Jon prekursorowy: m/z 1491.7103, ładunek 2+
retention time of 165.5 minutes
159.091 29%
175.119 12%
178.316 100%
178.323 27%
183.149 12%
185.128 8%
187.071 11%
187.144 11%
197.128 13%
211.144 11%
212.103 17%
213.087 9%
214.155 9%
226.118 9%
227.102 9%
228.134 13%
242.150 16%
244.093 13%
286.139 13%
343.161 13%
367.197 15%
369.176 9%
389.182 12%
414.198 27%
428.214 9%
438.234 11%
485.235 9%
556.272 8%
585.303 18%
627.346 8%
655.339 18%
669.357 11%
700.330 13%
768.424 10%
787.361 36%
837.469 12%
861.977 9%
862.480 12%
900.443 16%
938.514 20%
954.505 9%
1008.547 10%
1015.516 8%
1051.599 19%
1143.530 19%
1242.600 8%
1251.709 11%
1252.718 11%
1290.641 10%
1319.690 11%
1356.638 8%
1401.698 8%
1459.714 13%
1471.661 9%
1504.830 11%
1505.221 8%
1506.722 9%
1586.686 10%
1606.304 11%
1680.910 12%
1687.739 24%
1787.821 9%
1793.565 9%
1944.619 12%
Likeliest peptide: VQDAVAALWNQVTDDNVNEISDFAGYK (confidence 0.98)
Elemental formula: C131H196N34O46
Theoretical neutral mass: 2981.4043 Da
Explained intensity: 38%
Cleavages seen: 18 of 26
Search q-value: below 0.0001
Order taken from the database: V1-Q2, V5-A7, N10-V12, N18-E19, G25-K27
Peak labels: 159.091 = Imm-W; 228.134 = b2; 242.150 = internal-AVA; 286.139 = internal-DAV; 343.161 = b3; 367.197 = y3; 414.198 = b4; 438.234 = y4; 585.303 = y5; 627.346 = a7; 655.339 = b7; 700.330 = y6; 768.424 = b8; 787.361 = y7; 900.443 = y8; 954.505 = b9; 1143.530 = y10; 1242.600 = y11; 1356.638 = y12; 1471.661 = y13; 1586.686 = y14; 1687.739 = y15

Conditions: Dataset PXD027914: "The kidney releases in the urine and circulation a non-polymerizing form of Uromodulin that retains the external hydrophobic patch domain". Sample details: organism: Homo sapiens; method: Orbitrap Fusion Lumos, trypsin digest, EThcD. Protein digestion was performed with trypsin. Method used for fragmentation: HCD.